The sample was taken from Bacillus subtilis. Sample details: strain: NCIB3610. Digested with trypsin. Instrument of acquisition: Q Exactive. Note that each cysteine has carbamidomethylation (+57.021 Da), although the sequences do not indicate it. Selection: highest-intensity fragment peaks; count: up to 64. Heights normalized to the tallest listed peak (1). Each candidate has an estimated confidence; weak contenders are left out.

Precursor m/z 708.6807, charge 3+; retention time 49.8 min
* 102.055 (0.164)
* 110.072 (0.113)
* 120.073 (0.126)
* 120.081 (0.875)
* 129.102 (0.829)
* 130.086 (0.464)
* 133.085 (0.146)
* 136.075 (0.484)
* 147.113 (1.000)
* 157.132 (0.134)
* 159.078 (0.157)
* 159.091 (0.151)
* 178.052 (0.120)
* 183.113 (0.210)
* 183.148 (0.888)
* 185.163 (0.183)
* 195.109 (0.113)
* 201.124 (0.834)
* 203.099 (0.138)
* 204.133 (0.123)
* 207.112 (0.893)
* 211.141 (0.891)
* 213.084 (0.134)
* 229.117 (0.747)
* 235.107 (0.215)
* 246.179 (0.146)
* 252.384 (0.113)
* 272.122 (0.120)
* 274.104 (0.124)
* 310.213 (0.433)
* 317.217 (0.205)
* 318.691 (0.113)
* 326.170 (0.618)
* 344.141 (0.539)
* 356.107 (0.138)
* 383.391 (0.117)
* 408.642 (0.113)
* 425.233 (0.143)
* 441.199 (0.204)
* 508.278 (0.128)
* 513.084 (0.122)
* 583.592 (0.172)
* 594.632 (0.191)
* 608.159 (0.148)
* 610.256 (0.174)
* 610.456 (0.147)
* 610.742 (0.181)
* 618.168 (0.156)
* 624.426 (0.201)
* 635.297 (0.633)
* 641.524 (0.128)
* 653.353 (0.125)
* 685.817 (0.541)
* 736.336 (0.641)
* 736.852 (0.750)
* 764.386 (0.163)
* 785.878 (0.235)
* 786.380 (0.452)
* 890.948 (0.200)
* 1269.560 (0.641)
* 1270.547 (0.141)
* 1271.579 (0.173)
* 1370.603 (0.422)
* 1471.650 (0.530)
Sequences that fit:
  LDDPLVTTGGEDFHFYAVK: confident
Modifications: none
Formula: C98H142N22O31
Monoisotopic mass: 2123.0211 Da
Precursor mass error: -0.4 ppm
Intensity explained: 49%
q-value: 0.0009
From protein: Amidohydrolase AmhX (amhX, P54983)
Observed mass: 2123.020 Da
Annotation: {"imm(E)": 102.055, "imm(H)": 110.072, "imm(F)": 120.081, "y1-H2O": 129.102, "y1-NH3": 130.086, "imm(Y)": 136.075, "y1": 147.113, "a2": 201.124, "b2": 229.117, "y2": 246.179, "internal PLV": 310.213, "y3": 317.217, "internal DPL": 326.170, "b3": 344.141, "b4": 441.199, "y11(2+)": 635.297, "b6": 653.353, "y12(2+)": 685.817, "y13(2+)": 736.336, "y14(2+)": 785.878, "y16(2+)": 890.948}